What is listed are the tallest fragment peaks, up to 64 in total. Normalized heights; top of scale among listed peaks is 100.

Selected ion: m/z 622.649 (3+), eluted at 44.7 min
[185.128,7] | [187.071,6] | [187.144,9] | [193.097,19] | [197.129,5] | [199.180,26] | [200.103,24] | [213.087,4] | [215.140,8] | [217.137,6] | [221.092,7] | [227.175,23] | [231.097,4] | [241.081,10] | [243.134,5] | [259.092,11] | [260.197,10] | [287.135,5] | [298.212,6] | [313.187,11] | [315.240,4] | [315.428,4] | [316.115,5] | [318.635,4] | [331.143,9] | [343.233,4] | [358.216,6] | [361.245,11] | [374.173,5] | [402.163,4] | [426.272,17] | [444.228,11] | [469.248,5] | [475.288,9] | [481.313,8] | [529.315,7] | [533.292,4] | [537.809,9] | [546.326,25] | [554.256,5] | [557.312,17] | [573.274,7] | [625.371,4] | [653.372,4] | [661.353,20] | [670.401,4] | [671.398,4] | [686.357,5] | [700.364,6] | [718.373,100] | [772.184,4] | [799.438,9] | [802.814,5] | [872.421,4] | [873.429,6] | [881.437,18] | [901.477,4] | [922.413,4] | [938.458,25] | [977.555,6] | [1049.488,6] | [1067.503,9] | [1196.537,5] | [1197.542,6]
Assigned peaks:
718.37,y7
199.18,a2
546.33,y5
938.46,y9
200.10,int AQ
227.18,b2
661.35,y6
193.10,int GY-CO
881.44,y8
557.31,b5
426.27,b4
361.25,y3
444.23,int LAQM
313.19,int LAQ
259.09,int EE
260.20,y2
241.08,int EE-H2O
475.29,y4
1067.50,y10
331.14,int AQM
799.44,b7
187.14,int TI-CO
215.14,int TI
529.32,a5
221.09,int GY
185.13,int LA
1049.49,y10-H2O
700.36,y7-H2O
1197.54,y11 13C
187.07,int EG
298.21,b3
316.12,int EEG
197.13,int TI-H2O
243.13,int IE
374.17,int MIE
287.14,int ANT
1196.54,y11
343.23,y3-H2O
231.10,int EE-CO
653.37,b6-NH3
402.16,int DANT
670.40,b6
Putative IDs:
#1 LLAQMIEEGYGDANTIK | 0.99
Modifications: none
Elemental formula: C81H132N20O28S
Bond coverage: 14 of 16
From protein: Aconitate hydratase B (acn, Q8KEY9)
Residues: 617-633
Species: Chlorobaculum tepidum
Neutral mass: 1864.925 Da
Residues the ladder does not order: I16-K17

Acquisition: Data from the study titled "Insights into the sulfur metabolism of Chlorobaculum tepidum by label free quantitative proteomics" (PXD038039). Sample species: Chlorobaculum tepidum TLS. Conditions of this sample: material: extracellular sulfur globules; time: 40 hours post incubation. Protease for the digest: trypsin. MS/MS fragmentation: HCD.